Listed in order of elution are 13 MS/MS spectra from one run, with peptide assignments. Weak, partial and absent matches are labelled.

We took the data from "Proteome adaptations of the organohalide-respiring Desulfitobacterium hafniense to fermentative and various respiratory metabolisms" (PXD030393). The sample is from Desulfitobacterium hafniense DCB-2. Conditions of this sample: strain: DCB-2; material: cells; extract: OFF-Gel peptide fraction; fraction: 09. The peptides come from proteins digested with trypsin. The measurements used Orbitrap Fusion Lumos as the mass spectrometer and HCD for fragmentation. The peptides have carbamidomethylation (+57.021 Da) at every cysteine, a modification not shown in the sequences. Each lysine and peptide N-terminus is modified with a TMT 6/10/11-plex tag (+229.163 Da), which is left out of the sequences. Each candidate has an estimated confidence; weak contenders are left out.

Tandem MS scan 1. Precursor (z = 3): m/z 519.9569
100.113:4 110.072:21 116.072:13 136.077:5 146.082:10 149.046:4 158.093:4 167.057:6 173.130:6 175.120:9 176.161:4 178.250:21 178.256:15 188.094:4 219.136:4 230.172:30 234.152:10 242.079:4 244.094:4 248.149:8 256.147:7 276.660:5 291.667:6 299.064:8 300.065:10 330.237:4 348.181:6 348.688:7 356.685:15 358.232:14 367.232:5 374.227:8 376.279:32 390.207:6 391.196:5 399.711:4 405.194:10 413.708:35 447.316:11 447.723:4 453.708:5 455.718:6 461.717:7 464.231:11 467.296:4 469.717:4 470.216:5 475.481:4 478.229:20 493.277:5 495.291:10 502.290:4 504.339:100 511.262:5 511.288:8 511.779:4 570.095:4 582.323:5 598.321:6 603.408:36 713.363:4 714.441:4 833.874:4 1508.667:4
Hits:
* QH(ox)SNNEVGAK: 70%
Marked peaks: y(1) at 376.279, y(2) at 447.316, y(3) at 504.339, y(4) at 603.408, b(1) at 358.232, b(2) at 511.288, b(2) 2+ at 256.147, b(3) at 598.321, b(4) 2+ at 356.685, b(5) 2+ at 413.708, b(6) 2+ at 478.229, y(5)-H2O at 714.441, b(2)-H2O at 493.277, b(5)-NH3 2+ at 405.194, b(6)-NH3 2+ at 469.717, a(1) at 330.237, internal NE at 244.094, imm. H at 110.072, intact tag at 230.172

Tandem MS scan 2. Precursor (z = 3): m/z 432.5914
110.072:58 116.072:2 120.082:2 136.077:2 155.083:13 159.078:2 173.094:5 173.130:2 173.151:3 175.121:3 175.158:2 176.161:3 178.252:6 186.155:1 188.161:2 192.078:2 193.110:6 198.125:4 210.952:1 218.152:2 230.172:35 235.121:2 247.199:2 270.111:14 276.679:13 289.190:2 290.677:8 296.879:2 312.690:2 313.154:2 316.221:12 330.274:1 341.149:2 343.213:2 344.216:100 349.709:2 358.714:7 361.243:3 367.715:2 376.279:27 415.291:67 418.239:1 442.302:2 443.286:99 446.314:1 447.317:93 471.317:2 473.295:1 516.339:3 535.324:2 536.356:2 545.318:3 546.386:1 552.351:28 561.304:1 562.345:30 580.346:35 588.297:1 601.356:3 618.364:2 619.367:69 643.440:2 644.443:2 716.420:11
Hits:
* NVHPGN(deam)AK: 99%
Intensity explained: 87%
Marked peaks: y(1) at 376.279, y(2) at 447.317, y(3) at 562.345, y(4) at 619.367, y(5) at 716.420, y(5) 2+ at 358.714, b(1) at 344.216, b(2) at 443.286, b(3) at 580.346, b(3) 2+ at 290.677, b(5) 2+ at 367.715, y(3)-NH3 at 545.318, y(4)-H2O at 601.356, a(1) at 316.221, a(2) at 415.291, a(3) at 552.351, internal PG at 155.083, internal HP at 235.121, internal PGN(deam) at 270.111, internal PGN(deam)A at 341.149, imm. H at 110.072, intact tag at 230.172

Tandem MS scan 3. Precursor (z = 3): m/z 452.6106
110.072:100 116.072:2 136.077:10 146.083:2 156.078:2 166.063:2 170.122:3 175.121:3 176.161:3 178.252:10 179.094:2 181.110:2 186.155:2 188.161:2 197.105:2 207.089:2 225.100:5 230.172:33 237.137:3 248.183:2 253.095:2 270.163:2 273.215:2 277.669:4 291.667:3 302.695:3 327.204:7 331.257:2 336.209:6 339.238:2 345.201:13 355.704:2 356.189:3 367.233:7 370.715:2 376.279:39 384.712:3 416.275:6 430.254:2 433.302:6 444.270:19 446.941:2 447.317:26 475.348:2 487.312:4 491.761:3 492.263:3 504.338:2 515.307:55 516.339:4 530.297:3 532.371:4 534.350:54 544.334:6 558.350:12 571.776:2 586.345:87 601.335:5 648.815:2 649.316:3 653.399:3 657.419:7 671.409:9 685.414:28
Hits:
* DVAAVHSAK: 99%
Intensity explained: 81%
Marked peaks: y(1) at 376.279, y(2) at 447.317, y(3) at 534.350, y(4) at 671.409, y(4) 2+ at 336.209, b(1) at 345.201, b(2) at 444.270, b(3) at 515.307, b(4) at 586.345, b(5) at 685.414, y(3)-H2O at 516.339, y(4)-H2O at 653.399, y(4)-H2O 2+ at 327.204, a(2) at 416.275, a(3) at 487.312, a(4) at 558.350, a(5) at 657.419, internal HS-CO at 197.105, internal HS-H2O at 207.089, internal HS at 225.100, internal VH at 237.137, imm. H at 110.072, intact tag at 230.172

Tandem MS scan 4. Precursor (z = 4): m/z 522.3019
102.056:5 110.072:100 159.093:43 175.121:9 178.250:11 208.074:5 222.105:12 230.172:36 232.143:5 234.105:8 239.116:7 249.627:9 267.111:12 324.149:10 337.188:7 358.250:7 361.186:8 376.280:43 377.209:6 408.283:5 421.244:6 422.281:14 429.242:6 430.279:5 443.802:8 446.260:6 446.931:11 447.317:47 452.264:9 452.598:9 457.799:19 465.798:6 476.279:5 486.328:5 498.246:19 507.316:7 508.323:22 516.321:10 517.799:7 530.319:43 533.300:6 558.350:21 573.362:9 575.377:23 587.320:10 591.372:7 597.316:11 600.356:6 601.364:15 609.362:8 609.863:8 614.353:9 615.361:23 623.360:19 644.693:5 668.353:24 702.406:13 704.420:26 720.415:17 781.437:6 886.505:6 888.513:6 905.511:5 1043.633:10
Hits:
* GKAQAEW(ox)HEQAK: 45%
* GKAQAEWH(ox)EQAK: 25%
The doubt is over which residue is modified.
Marked peaks for the first candidate: y(1) at 376.280, y(2) at 447.317, y(3) at 575.377, y(4) at 704.420, y(5) 2+ at 421.244, b(3) 2+ at 358.250, b(4) 2+ at 422.281, b(5) 2+ at 457.799, b(6) at 1043.633, b(7) 2+ at 623.360, y(3)-NH3 at 558.350, b(7)-H2O 2+ at 614.353, precursor-H2O 4+ at 517.799, internal HE-CO at 239.116, internal HE at 267.111, imm. E at 102.056, imm. H at 110.072, imm. W at 159.093, intact tag at 230.172

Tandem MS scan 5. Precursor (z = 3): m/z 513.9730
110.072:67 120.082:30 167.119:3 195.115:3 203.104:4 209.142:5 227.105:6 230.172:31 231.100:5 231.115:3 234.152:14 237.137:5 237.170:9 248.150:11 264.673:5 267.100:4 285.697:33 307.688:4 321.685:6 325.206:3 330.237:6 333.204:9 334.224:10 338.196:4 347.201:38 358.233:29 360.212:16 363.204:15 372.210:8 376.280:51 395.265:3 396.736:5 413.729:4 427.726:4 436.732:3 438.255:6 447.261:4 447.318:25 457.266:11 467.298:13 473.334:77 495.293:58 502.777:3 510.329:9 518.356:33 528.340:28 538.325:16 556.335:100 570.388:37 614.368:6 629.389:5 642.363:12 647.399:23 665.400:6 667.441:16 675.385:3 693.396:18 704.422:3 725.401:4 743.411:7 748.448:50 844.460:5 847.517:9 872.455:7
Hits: no peptide assigned

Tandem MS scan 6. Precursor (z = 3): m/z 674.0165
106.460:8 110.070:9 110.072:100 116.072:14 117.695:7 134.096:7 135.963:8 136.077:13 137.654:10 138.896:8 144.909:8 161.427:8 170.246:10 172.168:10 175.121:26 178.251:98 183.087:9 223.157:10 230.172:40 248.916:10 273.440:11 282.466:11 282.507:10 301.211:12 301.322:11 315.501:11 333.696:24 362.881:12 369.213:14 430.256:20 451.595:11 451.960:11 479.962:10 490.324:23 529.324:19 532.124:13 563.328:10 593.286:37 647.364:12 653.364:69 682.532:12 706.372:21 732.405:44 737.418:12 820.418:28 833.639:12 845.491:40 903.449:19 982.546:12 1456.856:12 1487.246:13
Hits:
* AEM(diox)INM(ox)AHISQTQIR: 90%
Intensity explained: 40%
Marked peaks: y(1) at 175.121, y(6) at 732.405, y(7) at 845.491, y(8) at 982.546, b(1) at 301.211, b(2) at 430.256, b(3) at 593.286, b(4) at 706.372, b(5) at 820.418, b(6)-CH4SO at 903.449, imm. H at 110.072, intact tag at 230.172

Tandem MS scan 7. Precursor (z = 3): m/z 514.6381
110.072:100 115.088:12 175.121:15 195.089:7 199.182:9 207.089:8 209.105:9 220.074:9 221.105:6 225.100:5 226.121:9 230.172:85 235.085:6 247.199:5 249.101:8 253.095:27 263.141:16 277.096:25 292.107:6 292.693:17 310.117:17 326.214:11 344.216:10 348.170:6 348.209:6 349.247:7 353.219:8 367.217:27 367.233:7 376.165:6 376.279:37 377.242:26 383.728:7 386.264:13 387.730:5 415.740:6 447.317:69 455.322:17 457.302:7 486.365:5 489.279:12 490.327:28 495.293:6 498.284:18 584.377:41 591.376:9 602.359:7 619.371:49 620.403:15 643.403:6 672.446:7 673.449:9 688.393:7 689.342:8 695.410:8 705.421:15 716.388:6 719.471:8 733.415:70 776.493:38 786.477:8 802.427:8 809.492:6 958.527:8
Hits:
* FLENPQHAK: 99%
Intensity explained: 56%
Marked peaks: y(1) at 376.279, y(2) at 447.317, y(3) at 584.377, y(3) 2+ at 292.693, y(5) at 809.492, b(1) at 377.242, b(2) at 490.327, b(3) at 619.371, b(4) at 733.415, b(6) at 958.527, y(4)-NH3 at 695.410, y(4)-NH3 2+ at 348.209, b(4)-NH3 at 716.388, a(1) at 349.247, a(3) at 591.376, a(4) at 705.421, internal HA at 209.105, internal PQ at 226.121, imm. H at 110.072, intact tag at 230.172

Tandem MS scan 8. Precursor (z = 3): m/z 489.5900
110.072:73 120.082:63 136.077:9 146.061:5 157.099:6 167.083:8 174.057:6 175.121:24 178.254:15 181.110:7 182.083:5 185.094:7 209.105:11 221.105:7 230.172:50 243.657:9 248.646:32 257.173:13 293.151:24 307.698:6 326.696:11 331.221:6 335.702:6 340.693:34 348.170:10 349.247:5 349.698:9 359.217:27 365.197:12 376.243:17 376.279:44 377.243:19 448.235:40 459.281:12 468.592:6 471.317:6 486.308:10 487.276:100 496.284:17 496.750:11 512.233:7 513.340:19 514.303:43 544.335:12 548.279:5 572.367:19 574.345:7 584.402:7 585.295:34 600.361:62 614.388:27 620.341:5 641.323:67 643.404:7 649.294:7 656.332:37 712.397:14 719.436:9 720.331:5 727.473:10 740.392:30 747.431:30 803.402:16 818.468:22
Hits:
* EQLFAHM(ox)W(kyn)R: 90%
Intensity explained: 52%
Marked peaks: y(1) at 175.121, y(2) at 365.197, y(3) at 512.233, y(4) at 649.294, y(5) at 720.331, b(1) at 359.217, b(2) at 487.276, b(3) at 600.361, b(4) at 747.431, b(5) at 818.468, y(2)-NH3 at 348.170, y(3)-CH4SO at 448.235, y(4)-CH4SO at 585.295, y(5)-CH4SO at 656.332, y(6)-CH4SO at 803.402, a(1) at 331.221, a(2) at 459.281, a(3) at 572.367, a(4) at 719.436, imm. H at 110.072, imm. F at 120.082, intact tag at 230.172

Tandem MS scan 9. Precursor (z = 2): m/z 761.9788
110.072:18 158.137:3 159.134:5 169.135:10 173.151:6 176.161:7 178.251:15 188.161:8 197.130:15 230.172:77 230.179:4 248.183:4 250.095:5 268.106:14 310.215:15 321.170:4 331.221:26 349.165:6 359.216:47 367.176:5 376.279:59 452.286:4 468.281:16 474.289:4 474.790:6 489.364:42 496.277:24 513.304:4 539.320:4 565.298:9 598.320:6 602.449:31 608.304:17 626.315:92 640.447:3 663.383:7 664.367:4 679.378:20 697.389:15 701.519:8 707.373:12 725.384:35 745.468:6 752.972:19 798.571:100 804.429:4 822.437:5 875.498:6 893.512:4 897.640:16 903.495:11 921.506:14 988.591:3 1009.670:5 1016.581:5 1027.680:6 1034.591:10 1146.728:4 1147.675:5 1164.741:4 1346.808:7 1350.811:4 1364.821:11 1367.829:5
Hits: no confident match

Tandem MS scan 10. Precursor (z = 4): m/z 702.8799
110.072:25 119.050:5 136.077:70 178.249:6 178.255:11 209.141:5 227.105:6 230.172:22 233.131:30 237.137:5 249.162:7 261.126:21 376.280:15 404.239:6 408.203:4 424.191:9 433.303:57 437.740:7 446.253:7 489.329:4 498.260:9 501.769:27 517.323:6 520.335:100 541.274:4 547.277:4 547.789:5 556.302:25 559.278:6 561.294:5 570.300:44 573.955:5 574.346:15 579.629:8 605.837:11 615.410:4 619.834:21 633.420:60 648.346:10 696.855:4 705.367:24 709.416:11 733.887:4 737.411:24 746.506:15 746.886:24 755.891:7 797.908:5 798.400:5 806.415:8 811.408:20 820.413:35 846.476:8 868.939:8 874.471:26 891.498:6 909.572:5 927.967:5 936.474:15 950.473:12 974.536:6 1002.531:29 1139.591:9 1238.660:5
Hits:
* SSIGYHQHVGNTEPYYILSGK: 99%
Intensity explained: 85%
Marked peaks: y(1) at 376.280, y(2) at 433.303, y(3) at 520.335, y(4) at 633.420, y(5) at 746.506, y(6) at 909.572, b(2) at 404.239, b(3) at 517.323, b(4) at 574.346, b(5) at 737.411, b(6) at 874.471, b(6) 2+ at 437.740, b(7) at 1002.531, b(7) 2+ at 501.769, b(8) at 1139.591, b(8) 2+ at 570.300, b(9) at 1238.660, b(9) 2+ at 619.834, b(10) 2+ at 648.346, b(11) 2+ at 705.367, b(12) 2+ at 755.891, b(13) 2+ at 820.413, b(13) 3+ at 547.277, b(14) 2+ at 868.939, b(14) 3+ at 579.629, b(15) 2+ at 950.473, y(4)-H2O at 615.410, b(8)-H2O 2+ at 561.294, b(11)-NH3 2+ at 696.855, b(12)-H2O 2+ at 746.886, b(13)-H2O 2+ at 811.408, a(3) at 489.329, a(5) at 709.416, a(6) at 846.476, a(7) at 974.536, internal HV-CO at 209.141, internal EP at 227.105, internal PY-CO at 233.131, internal HV at 237.137, internal PY at 261.126, internal HVGN at 408.203, internal PYY at 424.191, imm. H at 110.072, imm. Y at 136.077, intact tag at 230.172

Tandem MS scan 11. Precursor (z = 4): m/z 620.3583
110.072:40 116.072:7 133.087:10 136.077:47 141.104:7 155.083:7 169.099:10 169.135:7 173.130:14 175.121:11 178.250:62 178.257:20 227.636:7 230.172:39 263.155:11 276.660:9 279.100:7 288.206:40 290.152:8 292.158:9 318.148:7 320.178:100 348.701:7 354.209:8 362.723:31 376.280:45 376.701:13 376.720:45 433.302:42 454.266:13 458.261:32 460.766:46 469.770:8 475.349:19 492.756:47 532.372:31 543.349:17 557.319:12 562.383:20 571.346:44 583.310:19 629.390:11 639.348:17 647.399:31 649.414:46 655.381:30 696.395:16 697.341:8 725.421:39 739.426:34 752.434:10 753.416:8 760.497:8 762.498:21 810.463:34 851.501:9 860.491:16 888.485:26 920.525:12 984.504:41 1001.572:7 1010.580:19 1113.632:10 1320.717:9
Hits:
* NNLPGYLPAPVHTDKDLR: 99%
Intensity explained: 32%
Marked peaks: y(1) at 175.121, y(2) at 288.206, y(4) at 760.497, y(7) at 1113.632, y(7) 2+ at 557.319, y(9) 2+ at 655.381, y(11) 2+ at 739.426, b(2) at 458.261, b(3) at 571.346, b(5) at 725.421, b(6) at 888.485, b(7) at 1001.572, a(3) at 543.349, a(6) at 860.491, internal PGY at 318.148, imm. H at 110.072, imm. Y at 136.077, intact tag at 230.172

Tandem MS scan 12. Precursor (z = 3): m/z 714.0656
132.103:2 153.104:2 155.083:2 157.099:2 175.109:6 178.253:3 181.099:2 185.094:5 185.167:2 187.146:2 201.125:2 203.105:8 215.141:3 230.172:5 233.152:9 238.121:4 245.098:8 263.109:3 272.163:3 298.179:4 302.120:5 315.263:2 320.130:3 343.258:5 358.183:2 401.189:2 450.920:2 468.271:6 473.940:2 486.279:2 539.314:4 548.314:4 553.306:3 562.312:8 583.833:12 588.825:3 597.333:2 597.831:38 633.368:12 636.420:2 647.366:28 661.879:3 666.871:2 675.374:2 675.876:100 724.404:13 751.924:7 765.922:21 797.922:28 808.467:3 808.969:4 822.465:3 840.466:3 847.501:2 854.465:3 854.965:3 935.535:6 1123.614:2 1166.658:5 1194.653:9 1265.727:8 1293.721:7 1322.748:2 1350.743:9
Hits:
* IHRPSDTSAVGPM(ox)LVTTL: 98%
Intensity explained: 76%
Marked peaks: y(1) at 132.103, y(2) at 233.152, b(1) at 343.258, b(3) at 636.420, b(6) at 935.535, b(6) 2+ at 468.271, b(8) at 1123.614, b(8) 2+ at 562.312, b(9) at 1194.653, b(9) 2+ at 597.831, b(10) at 1293.721, b(10) 2+ at 647.366, b(11) at 1350.743, b(11) 2+ at 675.876, b(12) 2+ at 724.404, b(13) 2+ at 797.922, b(14) 2+ at 854.465, y(2)-H2O at 215.141, y(6)-H2O at 675.374, b(8)-H2O 2+ at 553.306, b(9)-H2O 2+ at 588.825, b(11)-H2O 2+ at 666.871, a(1) at 315.263, a(9) at 1166.658, a(10) at 1265.727, a(11) at 1322.748, internal GP at 155.083, internal VG at 157.099, internal TT-CO at 175.109, internal PS at 185.094, internal VT at 201.125, internal TT at 203.105, internal PM(ox) at 245.098, internal GPM(ox) at 302.120, internal PM(ox)L at 358.183, internal VGPM(ox) at 401.189, intact tag at 230.172, b(14) 2+ M+1 at 854.965

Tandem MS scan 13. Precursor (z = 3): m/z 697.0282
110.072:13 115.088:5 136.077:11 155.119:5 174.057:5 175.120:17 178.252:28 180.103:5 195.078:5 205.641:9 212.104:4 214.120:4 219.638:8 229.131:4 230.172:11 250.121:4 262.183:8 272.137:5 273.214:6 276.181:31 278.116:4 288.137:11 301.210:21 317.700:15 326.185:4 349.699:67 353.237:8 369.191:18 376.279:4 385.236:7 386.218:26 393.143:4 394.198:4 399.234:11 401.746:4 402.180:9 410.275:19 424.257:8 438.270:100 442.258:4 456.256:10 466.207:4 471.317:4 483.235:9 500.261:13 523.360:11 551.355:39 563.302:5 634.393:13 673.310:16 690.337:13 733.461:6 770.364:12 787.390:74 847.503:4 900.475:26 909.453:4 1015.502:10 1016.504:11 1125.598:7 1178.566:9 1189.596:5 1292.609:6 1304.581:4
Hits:
* AHLM(ox)VNYDLPW(kyn)NPNR: 90%
Intensity explained: 83%
Marked peaks: y(1) at 175.120, y(3) at 386.218, y(4) at 500.261, y(5) at 690.337, y(6) at 787.390, y(6) 2+ at 394.198, y(7) at 900.475, y(8) at 1015.502, y(9) at 1178.566, y(10) at 1292.609, b(1) at 301.210, b(2) at 438.270, b(2) 2+ at 219.638, b(3) at 551.355, b(3) 2+ at 276.181, b(4) 2+ at 349.699, b(5) 2+ at 399.234, b(6) 2+ at 456.256, b(8) at 1189.596, y(2)-NH3 at 272.137, y(3)-NH3 at 369.191, y(4)-NH3 at 483.235, y(5)-NH3 at 673.310, y(6)-NH3 at 770.364, b(4)-CH4SO at 634.393, b(5)-CH4SO at 733.461, b(6)-CH4SO at 847.503, b(8)-CH4SO at 1125.598, a(1) at 273.214, a(2) at 410.275, a(3) at 523.360, internal NP at 212.104, internal VN at 214.120, internal NY-CO at 250.121, internal NY at 278.116, internal PW(kyn) at 288.137, internal NYD at 393.143, internal PW(kyn)N at 402.180, imm. H at 110.072, imm. Y at 136.077, intact tag at 230.172, y(8) M+1 at 1016.504